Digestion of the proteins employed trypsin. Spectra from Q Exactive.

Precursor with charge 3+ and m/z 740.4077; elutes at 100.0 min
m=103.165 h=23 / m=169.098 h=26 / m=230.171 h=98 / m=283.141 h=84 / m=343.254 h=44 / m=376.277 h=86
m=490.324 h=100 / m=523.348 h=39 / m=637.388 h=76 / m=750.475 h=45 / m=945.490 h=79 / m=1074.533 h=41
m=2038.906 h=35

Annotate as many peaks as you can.
y1 +K[+229.1629] (376.277), y2 +F (523.348), y3 +N (637.388), y4 +L (750.475), b1 +[+229.1629]-L (343.254), b2 +F (490.324), b6 (945.490), b7 +E (1074.533), int. PA (169.098), int. PAN (283.141), intact tag (230.171)

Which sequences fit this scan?
[+229.1629]-LFPENDEPANILNFK[+229.1629] - 99%

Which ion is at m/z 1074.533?
m/z 1074.533, ion b7, the first 7 residues (LFPENDE), charge 1+.

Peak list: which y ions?
y1, y2, y3 and y4.

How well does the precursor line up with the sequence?
With a calculated m/z of 740.4086, the error comes to -1.2 ppm.